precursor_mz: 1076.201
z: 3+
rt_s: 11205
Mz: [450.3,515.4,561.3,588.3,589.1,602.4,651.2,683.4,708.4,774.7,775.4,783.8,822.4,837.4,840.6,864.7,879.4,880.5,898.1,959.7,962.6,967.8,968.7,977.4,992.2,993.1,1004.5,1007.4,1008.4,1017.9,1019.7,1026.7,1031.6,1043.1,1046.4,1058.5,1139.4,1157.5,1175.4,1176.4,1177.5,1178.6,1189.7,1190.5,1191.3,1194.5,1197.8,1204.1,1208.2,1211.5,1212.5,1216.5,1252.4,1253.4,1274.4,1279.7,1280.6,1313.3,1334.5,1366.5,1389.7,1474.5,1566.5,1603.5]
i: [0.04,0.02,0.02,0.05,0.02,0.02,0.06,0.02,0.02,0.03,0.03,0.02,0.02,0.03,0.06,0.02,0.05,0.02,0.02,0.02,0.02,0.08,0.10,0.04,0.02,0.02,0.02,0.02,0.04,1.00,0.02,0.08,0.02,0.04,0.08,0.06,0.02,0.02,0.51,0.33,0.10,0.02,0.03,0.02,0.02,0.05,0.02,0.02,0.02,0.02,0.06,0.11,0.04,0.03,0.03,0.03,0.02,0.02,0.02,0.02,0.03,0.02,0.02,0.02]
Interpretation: (tmt)-DASDM(ox)VQFINSILDGTVPAQGGDSIFQR (confidence 90%)
PTMs: a TMT 6/10/11-plex tag on the N-terminus and oxidation on M5
Monoisotopic mass: 3225.5815 Da
Share of listed intensity explained: 60%
Protein: Protein disulfide-isomerase TMX3 (Tmx3, Q8BXZ1)
Location: 331-358
Species: Mus musculus
Assignments: b17-H2O(2+) or b17-NH3(2+) at 1017.9; y11 at 1175.4; y11+i at 1176.4; b16-NH3(2+) at 968.7; b16-H2O(2+) at 967.8; y11(2+) at 588.3; y8 at 879.4; b9 at 1252.4; b9+i at 1253.4; y12 at 1274.4; b7 at 992.2; y9 at 1007.4; b10 at 1366.5; y8+i at 880.5; y11-H2O at 1157.5

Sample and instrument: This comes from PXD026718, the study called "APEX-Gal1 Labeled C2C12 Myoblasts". The sample analysed here came from Mus musculus. Sample conditions: strain: C2C12; material: myoblast cells; treatment: APEX-galectin-1 proximity labeling; extract: streptavidin enrichment of biotinylated proteins. Protein cleavage by trypsin. Acquired on Orbitrap Fusion with CID. MS2 resolution: low (0.5 m/z tolerance).